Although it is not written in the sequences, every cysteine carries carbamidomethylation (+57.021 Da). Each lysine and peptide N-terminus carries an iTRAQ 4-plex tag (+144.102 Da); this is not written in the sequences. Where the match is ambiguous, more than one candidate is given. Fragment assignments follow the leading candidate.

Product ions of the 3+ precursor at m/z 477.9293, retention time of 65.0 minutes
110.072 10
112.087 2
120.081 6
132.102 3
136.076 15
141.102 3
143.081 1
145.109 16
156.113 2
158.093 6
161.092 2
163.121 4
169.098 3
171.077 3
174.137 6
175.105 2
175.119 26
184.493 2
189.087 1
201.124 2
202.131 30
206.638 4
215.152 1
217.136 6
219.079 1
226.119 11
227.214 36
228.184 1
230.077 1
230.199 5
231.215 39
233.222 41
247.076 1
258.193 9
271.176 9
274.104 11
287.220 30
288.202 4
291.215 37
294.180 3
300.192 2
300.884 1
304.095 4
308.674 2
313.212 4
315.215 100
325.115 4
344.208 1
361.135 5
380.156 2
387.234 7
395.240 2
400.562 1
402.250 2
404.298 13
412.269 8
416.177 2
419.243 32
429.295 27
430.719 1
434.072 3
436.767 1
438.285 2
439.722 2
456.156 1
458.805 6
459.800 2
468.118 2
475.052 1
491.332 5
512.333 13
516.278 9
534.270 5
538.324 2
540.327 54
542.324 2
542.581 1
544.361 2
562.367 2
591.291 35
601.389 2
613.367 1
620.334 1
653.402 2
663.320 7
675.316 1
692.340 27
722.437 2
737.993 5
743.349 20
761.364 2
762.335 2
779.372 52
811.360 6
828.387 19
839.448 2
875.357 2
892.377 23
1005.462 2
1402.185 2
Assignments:
- 112.087: R-NH3 immonium
- 145.109: intact tag
- 158.093: y1-NH3+
- 161.092: internal ST-CO
- 171.077: internal ST-H2O
- 174.137: a1+
- 175.119: y1+
- 189.087: internal ST
- 201.124: internal IS
- 202.131: b1+
- 219.079: internal DM-CO
- 226.119: internal PQ
- 247.076: internal DM
- 271.176: y2-NH3+
- 274.104: internal TGD
- 287.220: a2+
- 288.202: y2+
- 304.095: internal GDM
- 315.215: b2+
- 361.135: internal STGD
- 412.269: b3+
- 419.243: y3+
- 512.333: a4+
- 534.270: y4+
- 540.327: b4+
- 591.291: y5+
- 675.316: y6-NH3+
- 692.340: y6+
- 722.437: b6-H2O+
- 761.364: y7-H2O+
- 779.372: y7+
Call: GIPQISTGDMLR (0.99)
Modified residues: only the fixed ones | Formula: C58[13C]3H106N17[15N]O19S | Matched intensity: 53% | Protein: Adenylate kinase (adk, P49979) | Peptide ends: one end was not made by the enzyme

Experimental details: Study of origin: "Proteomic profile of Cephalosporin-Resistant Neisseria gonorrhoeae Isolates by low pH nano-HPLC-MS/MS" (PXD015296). The specimen is from Neisseria gonorrhoeae. Sample conditions: material: cells; medium: GC agar; time: 20 h growth; extract: whole-cell lysate, tryptic peptides; itraq channels: reference strain ATCC 49226 (114) and three cephalosporin-resistant clinical isolates (115, 116, 117). The peptides result from digestion with trypsin. Instrument | Q Exactive.